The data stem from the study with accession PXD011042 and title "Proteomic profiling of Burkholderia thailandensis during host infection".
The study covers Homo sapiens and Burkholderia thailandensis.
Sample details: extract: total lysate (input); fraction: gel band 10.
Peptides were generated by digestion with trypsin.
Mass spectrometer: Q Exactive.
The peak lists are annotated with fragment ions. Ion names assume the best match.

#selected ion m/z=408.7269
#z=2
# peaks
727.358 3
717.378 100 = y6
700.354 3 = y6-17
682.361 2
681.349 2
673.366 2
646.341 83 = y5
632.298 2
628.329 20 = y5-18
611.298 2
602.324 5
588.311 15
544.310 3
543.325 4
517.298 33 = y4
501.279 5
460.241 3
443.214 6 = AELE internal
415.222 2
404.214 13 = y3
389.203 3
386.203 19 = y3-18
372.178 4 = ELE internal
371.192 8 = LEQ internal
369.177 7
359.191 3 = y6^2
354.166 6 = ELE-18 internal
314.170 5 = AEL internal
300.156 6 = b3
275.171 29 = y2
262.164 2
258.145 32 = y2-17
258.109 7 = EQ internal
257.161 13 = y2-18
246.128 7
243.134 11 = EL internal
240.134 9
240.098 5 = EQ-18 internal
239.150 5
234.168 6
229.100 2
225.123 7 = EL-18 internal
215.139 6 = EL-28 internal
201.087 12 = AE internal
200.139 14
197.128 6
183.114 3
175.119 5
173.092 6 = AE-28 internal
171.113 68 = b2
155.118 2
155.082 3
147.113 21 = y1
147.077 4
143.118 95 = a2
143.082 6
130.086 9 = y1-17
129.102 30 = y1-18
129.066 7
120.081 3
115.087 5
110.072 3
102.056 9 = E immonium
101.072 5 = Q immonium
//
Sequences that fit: {"VAELEQK": 0.99}
Modified residues: none; Theoretical neutral mass: 815.4389 Da; Precursor error: +0.4 ppm; Share of listed intensity explained: 81%; Backbone bonds with an ion: 6 of 6; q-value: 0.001; Observed mass: 815.439 Da; Residues the ladder does not order: none